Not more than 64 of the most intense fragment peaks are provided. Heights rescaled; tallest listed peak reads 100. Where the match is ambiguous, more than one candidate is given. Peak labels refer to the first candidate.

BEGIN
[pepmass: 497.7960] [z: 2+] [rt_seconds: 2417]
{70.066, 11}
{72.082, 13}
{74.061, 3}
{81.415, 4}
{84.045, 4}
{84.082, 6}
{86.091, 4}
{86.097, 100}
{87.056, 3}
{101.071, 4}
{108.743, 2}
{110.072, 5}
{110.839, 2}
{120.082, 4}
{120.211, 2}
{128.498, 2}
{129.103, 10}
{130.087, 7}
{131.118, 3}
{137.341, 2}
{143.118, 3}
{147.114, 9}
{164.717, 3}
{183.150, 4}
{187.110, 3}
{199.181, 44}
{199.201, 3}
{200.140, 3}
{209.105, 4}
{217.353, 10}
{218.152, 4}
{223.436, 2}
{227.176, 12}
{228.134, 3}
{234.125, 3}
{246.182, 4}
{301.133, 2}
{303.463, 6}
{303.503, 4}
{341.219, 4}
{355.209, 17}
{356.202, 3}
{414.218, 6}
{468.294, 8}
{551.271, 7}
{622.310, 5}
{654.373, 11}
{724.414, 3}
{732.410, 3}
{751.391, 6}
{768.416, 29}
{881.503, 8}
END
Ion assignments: 147.114 y1, 218.152 y2, 355.209 y3, 468.294 y4, 654.373 y5, 768.416 y6, 881.503 y7, 227.176 b2, 341.219 b3, 129.103 y1-18, 130.087 y1-17, 200.140 y2-18, 751.391 y6-17, 199.181 a2, 209.105 internal HA, 228.134 internal LN, 551.271 internal NWIH, 84.082 immonium K-17, 86.097 immonium L/I, 87.056 immonium N, 110.072 immonium H
Putative IDs:
1) LLNWIHAK, 0.99
Modified residues: none
Precursor error: +1.5 ppm
Backbone bonds with an ion: 7 of 7
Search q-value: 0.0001
Neutral mass: 993.577 Da

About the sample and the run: The sample was obtained from Drosophila melanogaster. Conditions of this sample: material: cultured cells; medium: Schneider's Drosophila medium; time: 48 h. Enzymatic digestion was performed using trypsin. The measurements used Q Exactive HF as the mass spectrometer and HCD for fragmentation.